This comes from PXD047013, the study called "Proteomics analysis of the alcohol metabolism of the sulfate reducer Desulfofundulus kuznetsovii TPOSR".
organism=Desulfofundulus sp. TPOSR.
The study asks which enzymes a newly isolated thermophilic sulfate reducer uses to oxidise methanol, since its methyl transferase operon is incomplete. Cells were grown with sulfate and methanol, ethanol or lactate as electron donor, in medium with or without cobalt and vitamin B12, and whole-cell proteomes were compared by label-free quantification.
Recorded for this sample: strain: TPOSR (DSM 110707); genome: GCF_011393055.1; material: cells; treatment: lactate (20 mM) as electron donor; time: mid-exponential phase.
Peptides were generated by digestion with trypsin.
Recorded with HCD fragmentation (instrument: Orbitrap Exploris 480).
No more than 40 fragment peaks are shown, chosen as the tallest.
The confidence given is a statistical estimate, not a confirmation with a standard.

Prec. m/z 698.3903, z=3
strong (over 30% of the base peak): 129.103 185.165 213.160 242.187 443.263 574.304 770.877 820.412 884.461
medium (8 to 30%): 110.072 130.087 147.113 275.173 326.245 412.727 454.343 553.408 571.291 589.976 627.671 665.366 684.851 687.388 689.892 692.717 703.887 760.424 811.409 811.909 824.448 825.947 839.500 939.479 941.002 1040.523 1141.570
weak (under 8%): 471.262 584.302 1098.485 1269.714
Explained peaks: {"129.103": "y_1-H2O", "213.160": "b_2", "820.412": "y_16²⁺", "770.877": "y_15²⁺", "185.165": "a_2", "443.263": "y_5", "884.461": "y_17²⁺", "574.304": "y_6", "242.187": "int. IK", "941.002": "y_18²⁺", "1141.570": "y_11", "147.113": "y_1", "589.976": "y_17³⁺", "687.388": "y_7", "627.671": "y_18³⁺", "824.448": "y_8", "1040.523": "y_10", "553.408": "b_5", "110.072": "H immonium", "412.727": "y_8²⁺", "703.887": "b_13²⁺", "684.851": "y_13²⁺", "939.479": "y_9", "571.291": "y_11²⁺", "130.087": "y_1-NH3", "839.500": "b_8", "811.909": "y_16-H2O²⁺+i", "665.366": "y_19³⁺", "326.245": "b_3", "275.173": "y_3", "760.424": "b_14²⁺", "454.343": "b_4", "692.717": "p-NH3³⁺", "825.947": "b_15²⁺", "811.409": "y_16-H2O²⁺", "1269.714": "b_12"}
Plausible peptides:
1) VLIKVGDNITTDHIMPAGAK (0.99)
Modified residues: none
Elemental formula: C92H157N25O28S
Monoisotopic mass: 2092.1351 Da
Error: +6.7 ppm
Backbone bonds with an ion: 16 of 19